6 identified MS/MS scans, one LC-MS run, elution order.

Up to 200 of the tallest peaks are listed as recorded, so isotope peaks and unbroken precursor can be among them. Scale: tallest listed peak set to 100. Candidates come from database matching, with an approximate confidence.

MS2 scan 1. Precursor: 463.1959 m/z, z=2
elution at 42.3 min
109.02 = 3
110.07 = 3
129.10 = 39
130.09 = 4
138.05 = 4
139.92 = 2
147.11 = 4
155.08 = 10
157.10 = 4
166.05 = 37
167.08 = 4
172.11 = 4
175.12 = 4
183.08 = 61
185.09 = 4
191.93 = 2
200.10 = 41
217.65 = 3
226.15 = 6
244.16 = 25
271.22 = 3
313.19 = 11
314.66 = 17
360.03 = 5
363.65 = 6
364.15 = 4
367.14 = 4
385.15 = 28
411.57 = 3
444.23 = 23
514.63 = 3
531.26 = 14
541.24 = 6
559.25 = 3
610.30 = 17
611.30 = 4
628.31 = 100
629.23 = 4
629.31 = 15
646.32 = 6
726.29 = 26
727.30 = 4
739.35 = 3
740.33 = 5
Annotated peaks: y1 +K (147.11) | y2 +P (244.16) | y5 +SMS[Phospho] (629.23) | y6 +P (726.29) | y6²⁺ (363.65) | b2 +AQ (200.10) | y1-H2O (129.10) | y1-NH3 (130.09) | y2-H2O (226.15) | y3-H3PO4 (313.19) | y4-H3PO4 (444.23) | y5-H3PO4 (531.26) | y6-H3PO4 (628.31) | y6-H3PO4²⁺ (314.66) | b2-NH3 (183.08) | a2 (172.11) | int(PS-CO) (157.10) | int(PS-H2O) (167.08) | int(PS) (185.09) | y6²⁺ 13C (364.15) | y6-H3PO4 13C (629.31)
Proposed sequence: AQPSMS[Phospho]PK
Posterior probability: 98%
Modifications: phosphorylation on S6 | Protein match: Cytoplasmic 60S subunit biogenesis factor ZNF622 (ZNF622, Q969S3)

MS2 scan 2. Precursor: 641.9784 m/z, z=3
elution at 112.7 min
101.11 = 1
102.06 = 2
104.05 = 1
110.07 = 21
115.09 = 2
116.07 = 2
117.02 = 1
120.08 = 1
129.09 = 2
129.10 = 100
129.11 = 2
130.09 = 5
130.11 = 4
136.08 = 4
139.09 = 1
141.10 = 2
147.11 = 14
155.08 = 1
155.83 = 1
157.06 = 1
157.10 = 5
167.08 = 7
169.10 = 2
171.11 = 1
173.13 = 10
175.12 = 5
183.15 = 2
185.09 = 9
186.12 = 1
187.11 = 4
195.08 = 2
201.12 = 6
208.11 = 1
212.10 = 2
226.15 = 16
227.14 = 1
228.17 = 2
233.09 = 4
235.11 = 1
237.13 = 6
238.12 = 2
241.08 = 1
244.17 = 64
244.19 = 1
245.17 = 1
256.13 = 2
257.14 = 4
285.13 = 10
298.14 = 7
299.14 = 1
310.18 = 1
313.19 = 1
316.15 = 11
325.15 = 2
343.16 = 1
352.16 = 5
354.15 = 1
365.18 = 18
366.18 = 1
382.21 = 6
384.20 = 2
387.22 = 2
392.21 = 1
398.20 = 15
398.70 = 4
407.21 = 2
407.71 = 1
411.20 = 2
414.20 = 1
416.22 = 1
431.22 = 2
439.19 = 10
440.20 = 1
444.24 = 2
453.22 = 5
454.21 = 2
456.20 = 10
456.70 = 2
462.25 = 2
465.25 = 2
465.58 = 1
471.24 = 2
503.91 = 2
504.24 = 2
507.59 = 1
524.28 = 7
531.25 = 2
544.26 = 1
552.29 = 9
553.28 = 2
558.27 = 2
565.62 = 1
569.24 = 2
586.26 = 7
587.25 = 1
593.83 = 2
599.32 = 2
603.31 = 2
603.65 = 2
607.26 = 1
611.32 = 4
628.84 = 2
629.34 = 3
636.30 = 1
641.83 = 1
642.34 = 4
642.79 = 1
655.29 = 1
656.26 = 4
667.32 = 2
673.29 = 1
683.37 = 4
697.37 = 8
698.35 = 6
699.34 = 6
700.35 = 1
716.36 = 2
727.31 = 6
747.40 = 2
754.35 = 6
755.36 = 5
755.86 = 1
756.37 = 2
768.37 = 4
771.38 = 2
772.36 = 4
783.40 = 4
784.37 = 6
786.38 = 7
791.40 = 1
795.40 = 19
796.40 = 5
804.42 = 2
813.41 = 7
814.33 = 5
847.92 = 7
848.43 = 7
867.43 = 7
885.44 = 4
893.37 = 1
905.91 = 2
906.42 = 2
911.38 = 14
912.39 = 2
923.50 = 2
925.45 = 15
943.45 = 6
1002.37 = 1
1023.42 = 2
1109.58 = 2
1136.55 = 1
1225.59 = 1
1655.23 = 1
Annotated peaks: y1 +K (147.11) | y2 +P (244.17) | y6 (656.26) | y7 +A (727.31) | y8 +S (814.33) | y9 +P (911.38) | y9²⁺ (456.20) | y12 +SVK (1225.59) | y17²⁺ (905.91) | b2 +IS (201.12) | b3 +D (316.15) | b7 (786.38) | b8 +V (885.44) | b11²⁺ +KPS (599.32) | y1-H2O (129.10) | y1-NH3 (130.09) | y2-H2O (226.15) | y2-NH3 (227.14) | y3-H3PO4 (313.19) | y3-H3PO4²⁺ (157.10) | y8-H3PO4 (716.36) | y9-H3PO4 (813.41) | y9-H2O (893.37) | y9-H3PO4²⁺ (407.21) | b3-H2O (298.14) | b7-H2O (768.37) | b8-H2O (867.43) | a2 (173.13) | precursor-NH3³⁺ (636.30) | int(PSA-H2O) (238.12) | int(PSA) (256.13) | int(PSAS) (343.16) | int(DVH) (352.16) | int(VHF) (384.20) | int(PSASA) (414.20) | int(SDVH) (439.19) | imm. K (101.11) | imm. H (110.07) | imm. F (120.08) | y1-H2O 13C (130.11) | y2 13C (245.17) | b3-H2O 13C (299.14) | y9-H3PO4²⁺ 13C (407.71) | int(SDVH) 13C (440.20) | y9²⁺ 13C (456.70) | y17²⁺ 13C (906.42) | y9 13C (912.39)
Proposed sequence: ISDVHFSVKPSASASS[Phospho]PK
Posterior probability: 90%
Other possibilities: ISDVHFSVKPSASAS[Phospho]SPK (prob. 5%)
Modifications: phosphorylation on S16 | Protein match: Chromobox protein homolog 6 (CBX6, O95503)

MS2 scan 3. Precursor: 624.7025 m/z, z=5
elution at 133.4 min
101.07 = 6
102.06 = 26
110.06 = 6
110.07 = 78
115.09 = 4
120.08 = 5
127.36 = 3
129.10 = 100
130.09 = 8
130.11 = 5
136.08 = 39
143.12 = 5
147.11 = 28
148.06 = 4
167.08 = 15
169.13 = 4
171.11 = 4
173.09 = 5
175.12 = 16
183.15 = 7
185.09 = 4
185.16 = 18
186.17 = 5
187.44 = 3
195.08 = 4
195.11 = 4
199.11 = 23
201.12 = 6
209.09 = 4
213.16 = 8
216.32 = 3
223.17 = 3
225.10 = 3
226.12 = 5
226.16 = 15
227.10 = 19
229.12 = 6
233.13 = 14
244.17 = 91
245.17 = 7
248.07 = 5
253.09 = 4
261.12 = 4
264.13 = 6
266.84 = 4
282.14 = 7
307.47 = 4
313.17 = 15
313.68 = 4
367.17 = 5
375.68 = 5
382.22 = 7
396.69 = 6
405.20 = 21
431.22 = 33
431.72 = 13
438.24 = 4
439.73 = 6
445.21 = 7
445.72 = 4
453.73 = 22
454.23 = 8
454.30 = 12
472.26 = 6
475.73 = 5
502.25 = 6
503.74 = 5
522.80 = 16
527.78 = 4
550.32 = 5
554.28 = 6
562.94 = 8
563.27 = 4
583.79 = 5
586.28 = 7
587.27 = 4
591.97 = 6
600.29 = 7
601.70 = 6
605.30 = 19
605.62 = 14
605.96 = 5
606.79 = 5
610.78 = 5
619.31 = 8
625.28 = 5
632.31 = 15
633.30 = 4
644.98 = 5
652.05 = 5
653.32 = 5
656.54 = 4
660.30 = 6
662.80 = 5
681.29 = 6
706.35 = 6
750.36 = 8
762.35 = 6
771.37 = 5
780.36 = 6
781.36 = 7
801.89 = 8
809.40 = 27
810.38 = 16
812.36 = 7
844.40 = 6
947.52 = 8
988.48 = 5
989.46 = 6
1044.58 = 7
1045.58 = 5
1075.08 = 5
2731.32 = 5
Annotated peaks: y1 +K (147.11) | y2 +P (244.17) | y4 +PL (454.30) | y7²⁺ +HAT (382.22) | y9 +PS (947.52) | y10 +P (1044.58) | y10²⁺ (522.80) | y17³⁺ (619.31) | y1-H2O (129.10) | y1-NH3 (130.09) | y2-H2O (226.16) | b6-H3PO4 (809.40) | b6-H3PO4²⁺ (405.20) | b7-H3PO4²⁺ (453.73) | b8-H3PO4²⁺ (502.25) | b9-H3PO4²⁺ (583.79) | b16-H3PO4²⁺ (989.46) | int(PPS-H2O) (264.13) | int(PPS) (282.14) | imm. Q (101.07) | imm. E (102.06) | imm. H (110.07) | imm. Y (136.08) | y1-H2O 13C (130.11) | y2 13C (245.17) | b7-H3PO4²⁺ 13C (454.23) | y10 13C (1045.58)
Proposed sequence: KYREYS[Phospho]PPYAPSHQQYPPSHATPLPK
Posterior probability: 90%
Modifications: phosphorylation on S6 | Protein match: Zinc finger CCCH domain-containing protein 4 (ZC3H4, Q9UPT8)

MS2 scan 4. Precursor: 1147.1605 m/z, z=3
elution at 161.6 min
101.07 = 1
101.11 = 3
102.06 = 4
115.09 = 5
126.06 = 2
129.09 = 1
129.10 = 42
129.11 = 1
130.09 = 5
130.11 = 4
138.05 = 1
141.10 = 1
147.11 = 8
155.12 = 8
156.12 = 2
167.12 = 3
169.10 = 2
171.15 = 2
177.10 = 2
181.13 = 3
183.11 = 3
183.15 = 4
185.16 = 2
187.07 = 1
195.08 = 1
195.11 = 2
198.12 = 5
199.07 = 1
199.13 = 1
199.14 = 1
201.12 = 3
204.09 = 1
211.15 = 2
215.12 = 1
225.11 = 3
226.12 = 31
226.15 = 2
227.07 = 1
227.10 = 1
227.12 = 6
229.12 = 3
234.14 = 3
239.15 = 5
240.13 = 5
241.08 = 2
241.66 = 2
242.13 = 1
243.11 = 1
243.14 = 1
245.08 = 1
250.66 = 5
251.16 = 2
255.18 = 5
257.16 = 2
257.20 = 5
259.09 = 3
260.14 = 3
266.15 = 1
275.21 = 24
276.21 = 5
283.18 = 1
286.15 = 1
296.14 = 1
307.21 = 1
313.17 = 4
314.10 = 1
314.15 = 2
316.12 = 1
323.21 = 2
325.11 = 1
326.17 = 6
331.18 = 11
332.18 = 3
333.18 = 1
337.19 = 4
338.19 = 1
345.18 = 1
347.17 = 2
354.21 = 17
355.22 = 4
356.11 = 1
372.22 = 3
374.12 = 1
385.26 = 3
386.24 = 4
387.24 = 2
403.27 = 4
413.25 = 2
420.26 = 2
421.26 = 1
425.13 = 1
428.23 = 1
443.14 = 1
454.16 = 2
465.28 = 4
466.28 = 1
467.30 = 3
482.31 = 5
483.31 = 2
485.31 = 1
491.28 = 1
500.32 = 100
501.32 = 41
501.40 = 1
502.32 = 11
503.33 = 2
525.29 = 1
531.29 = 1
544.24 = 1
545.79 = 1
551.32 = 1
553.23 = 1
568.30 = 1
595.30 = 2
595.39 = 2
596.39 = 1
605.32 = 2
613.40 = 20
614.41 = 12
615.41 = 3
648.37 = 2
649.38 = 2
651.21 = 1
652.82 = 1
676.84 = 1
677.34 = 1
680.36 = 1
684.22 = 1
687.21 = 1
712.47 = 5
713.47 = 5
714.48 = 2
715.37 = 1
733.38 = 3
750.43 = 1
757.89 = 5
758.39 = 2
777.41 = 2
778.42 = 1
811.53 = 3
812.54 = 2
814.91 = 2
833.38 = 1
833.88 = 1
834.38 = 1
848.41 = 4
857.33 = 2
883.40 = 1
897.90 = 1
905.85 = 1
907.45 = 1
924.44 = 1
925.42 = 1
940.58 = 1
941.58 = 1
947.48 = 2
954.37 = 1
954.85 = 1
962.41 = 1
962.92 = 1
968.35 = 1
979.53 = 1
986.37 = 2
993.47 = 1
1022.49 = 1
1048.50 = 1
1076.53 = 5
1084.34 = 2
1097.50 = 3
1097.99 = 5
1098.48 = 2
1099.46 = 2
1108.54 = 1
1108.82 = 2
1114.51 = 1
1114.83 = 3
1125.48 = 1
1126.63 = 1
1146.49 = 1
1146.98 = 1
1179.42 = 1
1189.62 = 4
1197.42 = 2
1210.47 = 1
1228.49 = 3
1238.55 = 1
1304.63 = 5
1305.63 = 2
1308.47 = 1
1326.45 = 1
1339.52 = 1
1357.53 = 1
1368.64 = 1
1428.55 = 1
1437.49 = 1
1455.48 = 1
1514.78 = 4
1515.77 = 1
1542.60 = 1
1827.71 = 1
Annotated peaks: y1 +K (147.11) | y2 +S (234.14) | y4 +KE (491.28) | y5 +N (605.32) | y6 +Q (733.38) | y7 +D (848.41) | y8 +V (947.48) | y9 +E (1076.53) | y10 +I (1189.62) | y10²⁺ (595.30) | y11 +D (1304.63) | y11²⁺ (652.82) | y13 +PI (1514.78) | y13²⁺ (757.89) | y14²⁺ +N (814.91) | b2 +ER (286.15) | b4 +EE (544.24) | b8 (1084.34) | b9 +L (1197.42) | b10 +E (1326.45) | y1-H2O (129.10) | y1-NH3 (130.09) | y3-H2O (345.18) | y6-H2O (715.37) | y19-H2O²⁺ (1048.50) | b7-H3PO4 (857.33) | b8-H3PO4 (986.37) | b9-H3PO4 (1099.46) | b9-H2O (1179.42) | b10-H3PO4 (1228.49) | b10-H2O (1308.47) | b11-H3PO4 (1357.53) | b11-H2O (1437.49) | b13-H3PO4 (1542.60) | b16-H3PO4 (1827.71) | b16-NH3²⁺ (954.85) | a1 (102.06) | precursor-H3PO4³⁺ (1114.51) | imm. Q (101.07) | imm. K (101.11) | imm. R (129.11) | y1-H2O 13C (130.11) | y13²⁺ 13C (758.39) | y13 13C (1515.77)
Proposed sequence: EREES[Phospho]EDELEEANGNNPIDIEVDQNKESK
Posterior probability: 90%
Modifications: phosphorylation on S5 | Protein match: REST corepressor 1 (RCOR1, Q9UKL0)

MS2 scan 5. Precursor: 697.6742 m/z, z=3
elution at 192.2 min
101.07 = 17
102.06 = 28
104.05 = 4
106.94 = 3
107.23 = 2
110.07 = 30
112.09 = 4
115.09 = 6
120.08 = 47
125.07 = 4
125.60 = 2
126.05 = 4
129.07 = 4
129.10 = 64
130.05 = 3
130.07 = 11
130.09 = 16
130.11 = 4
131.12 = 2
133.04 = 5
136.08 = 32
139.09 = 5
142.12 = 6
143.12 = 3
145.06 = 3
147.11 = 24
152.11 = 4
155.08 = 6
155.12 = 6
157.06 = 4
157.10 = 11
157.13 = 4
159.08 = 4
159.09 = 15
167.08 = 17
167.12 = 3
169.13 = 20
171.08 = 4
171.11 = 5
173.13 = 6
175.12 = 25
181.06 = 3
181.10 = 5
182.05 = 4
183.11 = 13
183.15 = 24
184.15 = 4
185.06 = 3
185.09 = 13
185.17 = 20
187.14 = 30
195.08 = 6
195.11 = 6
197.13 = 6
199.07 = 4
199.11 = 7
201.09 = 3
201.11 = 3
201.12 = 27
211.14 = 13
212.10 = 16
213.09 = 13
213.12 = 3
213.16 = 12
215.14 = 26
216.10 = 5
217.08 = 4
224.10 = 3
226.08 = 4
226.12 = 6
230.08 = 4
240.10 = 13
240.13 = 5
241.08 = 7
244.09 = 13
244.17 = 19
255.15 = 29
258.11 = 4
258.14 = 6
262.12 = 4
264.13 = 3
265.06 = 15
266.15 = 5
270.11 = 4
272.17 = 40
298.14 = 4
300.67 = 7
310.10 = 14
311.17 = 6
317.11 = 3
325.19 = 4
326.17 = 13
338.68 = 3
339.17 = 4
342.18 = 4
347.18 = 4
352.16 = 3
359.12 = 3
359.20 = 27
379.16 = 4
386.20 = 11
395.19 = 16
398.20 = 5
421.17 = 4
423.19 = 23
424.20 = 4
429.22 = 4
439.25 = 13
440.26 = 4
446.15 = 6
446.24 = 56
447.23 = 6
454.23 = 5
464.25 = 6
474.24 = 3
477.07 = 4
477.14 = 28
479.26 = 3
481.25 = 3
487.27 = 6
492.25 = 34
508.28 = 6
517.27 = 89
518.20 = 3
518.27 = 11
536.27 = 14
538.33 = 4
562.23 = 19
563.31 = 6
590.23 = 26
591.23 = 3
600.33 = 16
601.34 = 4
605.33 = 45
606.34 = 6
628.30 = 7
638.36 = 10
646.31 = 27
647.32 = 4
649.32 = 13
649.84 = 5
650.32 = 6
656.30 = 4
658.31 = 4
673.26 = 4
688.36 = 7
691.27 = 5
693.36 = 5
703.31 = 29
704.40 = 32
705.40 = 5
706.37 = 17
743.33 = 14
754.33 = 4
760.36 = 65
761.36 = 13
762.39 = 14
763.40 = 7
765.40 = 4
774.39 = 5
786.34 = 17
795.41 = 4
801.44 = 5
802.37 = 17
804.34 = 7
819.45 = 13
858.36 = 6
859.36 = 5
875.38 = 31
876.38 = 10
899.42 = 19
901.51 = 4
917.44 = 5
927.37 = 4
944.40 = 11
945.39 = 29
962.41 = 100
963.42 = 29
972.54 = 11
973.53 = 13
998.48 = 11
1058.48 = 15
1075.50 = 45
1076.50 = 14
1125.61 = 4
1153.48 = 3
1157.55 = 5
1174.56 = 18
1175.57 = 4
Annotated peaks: y1 +R (175.12) | y2 +P (272.17) | y3 +S (359.20) | y4 +S (446.24) | y5 +A (517.27) | y6 +E (646.31) | y7 +N (760.36) | y8 +D (875.38) | y9 +S (962.41) | y10 +L (1075.50) | y11 +V (1174.56) | b2 +LT (215.14) | b6 (691.27) | b7 +I (804.34) | b8 +I (917.44) | y2-NH3 (255.15) | y3-NH3 (342.18) | y6-H2O (628.30) | y7-NH3 (743.33) | y8-NH3 (858.36) | y9-H2O (944.40) | y9-NH3 (945.39) | y10-NH3 (1058.48) | y11-NH3 (1157.55) | b2-H2O (197.13) | b6-H2O (673.26) | b7-H3PO4 (706.37) | b7-H2O (786.34) | b8-H3PO4 (819.45) | b8-H2O (899.42) | b9-H2O (998.48) | a2 (187.14) | int(SP-CO) (157.10) | int(AS) (159.08) | int(SP-H2O) (167.08) | int(TP-CO) (171.11) | int(LS-CO) (173.13) | int(TP-H2O) (181.10) | int(LS-H2O) (183.11) | int(SP) (185.09) | int(IV-CO) (185.17) | int(TP) (199.11) | int(EA) (201.09) | int(LS) (201.12) | int(PD) (213.09) | int(IV) (213.16) | int(NE-CO) (216.10) | int(NE-H2O) (226.08) | int(DN) (230.08) | int(NE) (244.09) | int(PS[Phospho]) (265.06) | int(SDN) (317.11) | int(PDI) (326.17) | int(DNE) (359.12) | int(PDII) (439.25) | int(SDNE) (446.15) | int(PS[Phospho]PD) (477.14) | int(PS[Phospho]PDII) (703.31) | imm. E (102.06) | imm. R-NH3 (112.09) | int(PDII) 13C (440.26) | y4 13C (447.23) | y5 13C (518.27) | y6 13C (647.32) | y7 13C (761.36) | y8 13C (876.38) | y9 13C (963.42) | y10 13C (1076.50) | y11 13C (1175.57)
Proposed sequence: LTPS[Phospho]PDIIVLSDNEASSPR
Posterior probability: 90%
Other possibilities: LT[Phospho]PSPDIIVLSDNEASSPR (prob. 10%)
Modifications: phosphorylation on S4 | Protein match: Transcriptional repressor p66-beta (GATAD2B, Q8WXI9)

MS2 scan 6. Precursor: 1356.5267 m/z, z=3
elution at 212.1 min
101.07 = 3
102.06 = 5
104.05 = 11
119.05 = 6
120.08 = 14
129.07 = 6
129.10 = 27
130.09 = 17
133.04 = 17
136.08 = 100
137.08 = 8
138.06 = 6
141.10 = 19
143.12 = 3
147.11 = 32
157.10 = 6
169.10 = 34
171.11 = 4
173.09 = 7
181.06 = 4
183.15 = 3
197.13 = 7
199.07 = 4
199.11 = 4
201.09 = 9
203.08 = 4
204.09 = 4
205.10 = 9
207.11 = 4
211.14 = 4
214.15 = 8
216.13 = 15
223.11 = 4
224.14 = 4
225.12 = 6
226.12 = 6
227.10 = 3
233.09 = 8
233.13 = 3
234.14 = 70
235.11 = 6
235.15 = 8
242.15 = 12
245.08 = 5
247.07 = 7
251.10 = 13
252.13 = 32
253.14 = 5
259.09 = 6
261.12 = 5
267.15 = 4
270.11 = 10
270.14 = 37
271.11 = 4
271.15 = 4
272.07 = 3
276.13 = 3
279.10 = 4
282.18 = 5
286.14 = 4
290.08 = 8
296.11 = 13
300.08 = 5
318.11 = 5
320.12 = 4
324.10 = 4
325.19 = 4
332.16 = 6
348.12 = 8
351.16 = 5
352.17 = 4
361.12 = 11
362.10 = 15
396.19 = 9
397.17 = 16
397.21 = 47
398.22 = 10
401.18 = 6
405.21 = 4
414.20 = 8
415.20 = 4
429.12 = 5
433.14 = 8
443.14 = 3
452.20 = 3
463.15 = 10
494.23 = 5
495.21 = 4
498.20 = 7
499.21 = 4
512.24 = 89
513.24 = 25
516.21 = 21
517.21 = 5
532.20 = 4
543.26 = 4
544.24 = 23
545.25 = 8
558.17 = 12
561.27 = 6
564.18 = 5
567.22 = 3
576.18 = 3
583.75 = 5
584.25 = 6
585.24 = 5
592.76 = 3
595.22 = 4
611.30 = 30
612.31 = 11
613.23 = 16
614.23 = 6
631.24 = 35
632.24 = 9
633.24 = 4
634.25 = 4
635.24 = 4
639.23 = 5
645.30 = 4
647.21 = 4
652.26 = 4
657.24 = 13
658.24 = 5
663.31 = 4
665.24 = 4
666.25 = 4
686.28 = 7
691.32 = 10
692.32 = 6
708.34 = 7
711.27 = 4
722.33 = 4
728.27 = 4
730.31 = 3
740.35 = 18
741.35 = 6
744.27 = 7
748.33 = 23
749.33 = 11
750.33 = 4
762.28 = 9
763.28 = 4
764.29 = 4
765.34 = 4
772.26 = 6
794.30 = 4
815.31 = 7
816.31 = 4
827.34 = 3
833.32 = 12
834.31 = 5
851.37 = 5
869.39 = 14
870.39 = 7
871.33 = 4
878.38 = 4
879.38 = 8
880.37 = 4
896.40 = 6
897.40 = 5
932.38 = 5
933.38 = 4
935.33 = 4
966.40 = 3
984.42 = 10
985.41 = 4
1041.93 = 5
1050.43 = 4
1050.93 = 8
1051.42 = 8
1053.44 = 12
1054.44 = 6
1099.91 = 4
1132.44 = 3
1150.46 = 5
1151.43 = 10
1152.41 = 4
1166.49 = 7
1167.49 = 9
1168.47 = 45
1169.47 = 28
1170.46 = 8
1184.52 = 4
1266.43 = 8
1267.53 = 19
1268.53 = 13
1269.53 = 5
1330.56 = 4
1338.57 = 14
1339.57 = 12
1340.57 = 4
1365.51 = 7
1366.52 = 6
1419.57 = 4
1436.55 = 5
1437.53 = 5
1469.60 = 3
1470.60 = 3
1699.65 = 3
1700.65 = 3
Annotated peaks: y1 +K (147.11) | y2 +S (234.14) | y3 +Y (397.21) | y3²⁺ (199.11) | y4 +D (512.24) | y5 +V (611.30) | y6 +E (740.35) | y7 +E (869.39) | y8 +D (984.42) | y10 +DS[Phospho] (1266.43) | y11 +V (1365.51) | y12 +A (1436.55) | b2 +QL (242.15) | b4 +GD (414.20) | b5 +F (561.27) | b6 +F (708.34) | b8 +GM (896.40) | y1-H2O (129.10) | y1-NH3 (130.09) | y2-H2O (216.13) | y4-H2O (494.23) | y6-H2O (722.33) | y7-H2O (851.37) | y9-H3PO4 (1053.44) | y10-H3PO4 (1168.47) | y11-H3PO4 (1267.53) | y12-H3PO4 (1338.57) | y13-H3PO4 (1469.60) | y19-H3PO4²⁺ (1050.43) | b2-H2O (224.14) | b2-NH3 (225.12) | b4-H2O (396.19) | b4-NH3 (397.17) | b5-H2O (543.26) | b5-NH3 (544.24) | b6-NH3 (691.32) | b7-NH3 (748.33) | b8-H2O (878.38) | b8-NH3 (879.38) | b9-NH3 (966.40) | b11-H2O (1166.49) | b11-NH3 (1167.49) | a1 (101.07) | a2 (214.15) | int(PA-CO) (141.10) | int(LG-CO) (143.12) | int(PA) (169.10) | int(LG) (171.11) | int(AT) (173.09) | int(AE) (201.09) | int(MA) (203.08) | int(TM-CO) (205.10) | int(YA-CO) (207.11) | int(SY-CO) (223.11) | int(TM) (233.09) | int(YP-CO) (233.13) | int(YA) (235.11) | int(DE) (245.08) | int(MD) (247.07) | int(SY) (251.10) | int(PAT-H2O) (252.13) | int(EE) (259.09) | int(YP) (261.12) | int(PAT) (270.14) | int(EC[Carbamidomethyl]-H2O) (272.07) | int(DY) (279.10) | int(LGD) (286.14) | int(EC[Carbamidomethyl]) (290.08) | int(C[Carbamidomethyl]Y-CO) (296.11) | int(DMA) (318.11) | int(GDF) (320.12) | int(C[Carbamidomethyl]Y) (324.10) | int(YPA) (332.16) | int(TMD) (348.12) | int(FFG) (352.17) | int(AEC[Carbamidomethyl]) (361.12) | int(MDD) (362.10) | int(PATM) (401.18) | int(DDMA) (433.14) | int(TMDD) (463.15) | int(PATMD) (516.21) | int(PATMDD) (631.24) | imm. E (102.06) | imm. M (104.05) | imm. F (120.08) | imm. C(cam) (133.04) | imm. Y (136.08) | imm. Y 13C (137.08) | y2 13C (235.15) | int(PAT-H2O) 13C (253.14) | int(PAT) 13C (271.15) | y3 13C (398.22) | b4 13C (415.20) | y4 13C (513.24) | int(PATMD) 13C (517.21) | b5-NH3 13C (545.25) | y5 13C (612.31) | int(PATMDD) 13C (632.24) | int(PATMDD) 13C2 (633.24) | b6-NH3 13C (692.32) | y6 13C (741.35) | b7-NH3 13C (749.33) | y7 13C (870.39) | b8 13C (897.40) | y19-H3PO4²⁺ 13C (1050.93) | y9-H3PO4 13C (1054.44) | y10-H3PO4 13C (1169.47) | y11-H3PO4 13C (1268.53) | y11-H3PO4 13C2 (1269.53) | y12-H3PO4 13C (1339.57) | y12-H3PO4 13C2 (1340.57) | y11 13C (1366.52) | y13-H3PO4 13C (1470.60)
Proposed sequence: QLGDFFGMSNSYAEC[Carbamidomethyl]YPATMDDMAVDS[Phospho]DEEVDYSK
Posterior probability: 99%
Modifications: carbamidomethylation on C15 and phosphorylation on S27 | Protein match: Protein Red (IK, Q13123)

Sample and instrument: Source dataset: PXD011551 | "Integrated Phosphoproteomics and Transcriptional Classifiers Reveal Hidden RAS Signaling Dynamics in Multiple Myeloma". Origin (species): Homo sapiens. Cells lysed in guanidine HCl, trypsin digested, desalted on C18, phosphopeptides enriched by Fe3+-IMAC; nanoLC 3.5 h gradient on C18, Q Exactive Plus, data-dependent HCD, label-free. The sample: health: multiple myeloma; strain: AMO-1; extract: phosphopeptide enrichment (Fe3+-IMAC). Protease: trypsin. Spectra were acquired by HCD fragmentation; the instrument was Q Exactive Plus.